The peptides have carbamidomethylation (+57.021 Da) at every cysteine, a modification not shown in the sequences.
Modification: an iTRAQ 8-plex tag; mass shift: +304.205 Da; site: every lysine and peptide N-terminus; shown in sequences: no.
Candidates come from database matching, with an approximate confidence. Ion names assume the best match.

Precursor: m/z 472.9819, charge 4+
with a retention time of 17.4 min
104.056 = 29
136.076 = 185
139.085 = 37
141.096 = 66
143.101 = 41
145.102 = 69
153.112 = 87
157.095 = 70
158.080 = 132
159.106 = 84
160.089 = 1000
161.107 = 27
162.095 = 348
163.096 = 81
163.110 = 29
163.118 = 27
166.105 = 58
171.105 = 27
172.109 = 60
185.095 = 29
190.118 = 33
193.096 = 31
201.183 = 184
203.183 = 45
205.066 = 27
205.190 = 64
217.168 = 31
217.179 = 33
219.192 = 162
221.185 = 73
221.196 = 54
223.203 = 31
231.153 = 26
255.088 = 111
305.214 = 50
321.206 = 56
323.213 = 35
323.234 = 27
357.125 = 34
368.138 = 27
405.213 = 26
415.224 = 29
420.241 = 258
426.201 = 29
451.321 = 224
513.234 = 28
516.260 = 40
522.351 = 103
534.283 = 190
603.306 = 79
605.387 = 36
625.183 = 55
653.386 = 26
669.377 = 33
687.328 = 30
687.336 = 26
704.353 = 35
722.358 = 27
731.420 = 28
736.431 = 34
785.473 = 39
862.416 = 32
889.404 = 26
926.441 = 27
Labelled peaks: y1 +K 451.321, y2 +A 522.351, y3 +M 653.386, b1 +D 420.241, b2 +N 534.283, b4 +ST 722.358, y4-CH4SO 736.431, b3-H2O 603.306, b4-H2O 704.353, b6-CH4SO 862.416, immonium Y 136.076, tag ion 305.214
Top candidate: DNSTM[+15.9949]GYM[+15.9949]MAK, probability 45% / DNSTMGYM[+15.9949]M[+15.9949]AK, probability 30% / DNSTM[+15.9949]GYMM[+15.9949]AK, probability 25%
Observed mass: 1887.898 Da

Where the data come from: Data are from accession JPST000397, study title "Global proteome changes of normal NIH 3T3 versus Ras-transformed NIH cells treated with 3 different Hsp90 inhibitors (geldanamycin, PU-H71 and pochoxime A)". The sample analysed here came from Mus musculus. Recorded for this sample: material: cultured fibroblast cells; time: 24 h treatment; medium: DMEM with 10% fetal bovine serum; mixed in run: normal NIH-3T3 and Ras-transformed NIH-3T3 cells treated with vehicle (DMSO), geldanamycin, PU-H71 or pochoxime A. The peptides result from digestion with trypsin. Instrument of acquisition: TripleTOF 5600.